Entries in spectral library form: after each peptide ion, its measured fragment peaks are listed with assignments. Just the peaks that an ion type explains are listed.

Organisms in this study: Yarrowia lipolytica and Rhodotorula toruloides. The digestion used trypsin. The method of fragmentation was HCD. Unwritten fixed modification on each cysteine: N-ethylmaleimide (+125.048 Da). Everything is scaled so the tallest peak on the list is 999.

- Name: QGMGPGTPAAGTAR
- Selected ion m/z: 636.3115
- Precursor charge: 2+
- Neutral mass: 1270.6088
m/e | Rel. Int. | ion
----- | ----- | -----
168.076 | 54 | b2-H2O
175.118 | 35 | y1
186.087 | 107 | b2
212.103 | 38 | internal-GPG
256.129 | 51 | internal-PGT
299.117 | 37 | b3-H2O
300.101 | 124 | b3-NH3
313.150 | 45 | internal-GPGT
317.127 | 183 | b3
322.179 | 48 | y7++
327.166 | 36 | internal-GTPA
356.139 | 73 | b4-H2O
357.122 | 69 | b4-NH3
374.150 | 79 | b4
404.225 | 62 | y4
440.735 | 61 | y10-H2O++
449.741 | 156 | y10++
469.247 | 52 | y11-H2O++
475.262 | 64 | y5
478.250 | 83 | y11++
511.196 | 89 | b6-NH3
543.772 | 38 | y12++
546.299 | 54 | y6
611.258 | 82 | b7-H2O
612.246 | 89 | b7-NH3
627.306 | 890 | prec-H2O++
643.351 | 999 | y7
744.399 | 111 | y8
801.420 | 109 | y9
898.472 | 379 | y10
955.493 | 453 | y11
1086.535 | 97 | y12
1143.547 | 67 | y13
END
Estimated probability: 99%

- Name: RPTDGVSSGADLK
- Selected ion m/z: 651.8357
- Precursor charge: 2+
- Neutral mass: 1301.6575
m/e | Rel. Int. | ion
----- | ----- | -----
129.101 | 138 | y1-H2O
130.085 | 69 | y1-NH3
147.112 | 188 | y1
242.187 | 36 | y2-H2O
260.196 | 435 | y2
375.223 | 34 | y3
464.730 | 25 | b10++
470.235 | 141 | b4
513.239 | 33 | b11-H2O++
522.241 | 62 | b11++
626.325 | 62 | b6
642.830 | 252 | prec-H2O++
643.322 | 113 | prec-NH3++
713.355 | 42 | b7
800.391 | 37 | b8
833.432 | 99 | y9
857.409 | 41 | b9
928.448 | 54 | b10
1026.446 | 38 | b11-NH3
1043.474 | 999 | b11
1146.565 | 41 | y12
1156.558 | 305 | b12
END
Estimated probability: 99%

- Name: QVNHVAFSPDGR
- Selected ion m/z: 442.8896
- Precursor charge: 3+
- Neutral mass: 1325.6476
m/e | Rel. Int. | ion
----- | ----- | -----
110.071 | 229 | imm(H)
120.080 | 654 | imm(F)
175.119 | 132 | y1
200.139 | 106 | a2
222.613 | 540 | y4++
231.116 | 176 | b4-H2O++
232.140 | 999 | y2
252.108 | 98 | internal-NH
266.130 | 129 | y5++
280.651 | 269 | b5-H2O++
316.169 | 302 | b6-H2O++
347.167 | 334 | y3
351.179 | 78 | internal-VNH
427.193 | 81 | y4-NH3
433.715 | 189 | b8-NH3++
436.888 | 137 | prec-H2O+++
461.226 | 474 | b4-H2O
462.210 | 345 | b4-NH3
479.237 | 144 | b4
531.252 | 620 | y5
561.278 | 524 | b5-NH3
631.329 | 105 | b6-H2O
632.315 | 711 | b6-NH3
649.341 | 156 | b6
678.320 | 581 | y6
749.357 | 710 | y7
779.382 | 262 | b7-NH3
848.417 | 197 | y8
END
Estimated probability: 99%

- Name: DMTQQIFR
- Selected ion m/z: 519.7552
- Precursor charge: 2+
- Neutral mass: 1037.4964
m/e | Rel. Int. | ion
----- | ----- | -----
120.080 | 43 | imm(F)
175.118 | 147 | y1
212.102 | 49 | internal-TQ-H2O
219.079 | 629 | a2
229.063 | 21 | b2-H2O
230.112 | 125 | internal-TQ
247.073 | 233 | b2
322.186 | 270 | y2
330.111 | 59 | b3-H2O
346.196 | 47 | y5++
348.121 | 88 | b3
358.171 | 37 | internal-TQQ
387.715 | 86 | y6-H2O++
388.208 | 64 | y6-NH3++
396.721 | 174 | y6++
435.270 | 229 | y3
453.235 | 53 | y7-H2O++
458.169 | 36 | b4-H2O
510.749 | 285 | prec-H2O++
545.319 | 30 | y4-H2O
546.304 | 38 | y4-NH3
563.329 | 513 | y4
604.238 | 31 | b5
674.360 | 85 | y5-NH3
691.387 | 449 | y5
699.315 | 22 | b6-H2O
774.423 | 34 | y6-H2O
775.408 | 81 | y6-NH3
792.435 | 999 | y6
END
Estimated probability: 99%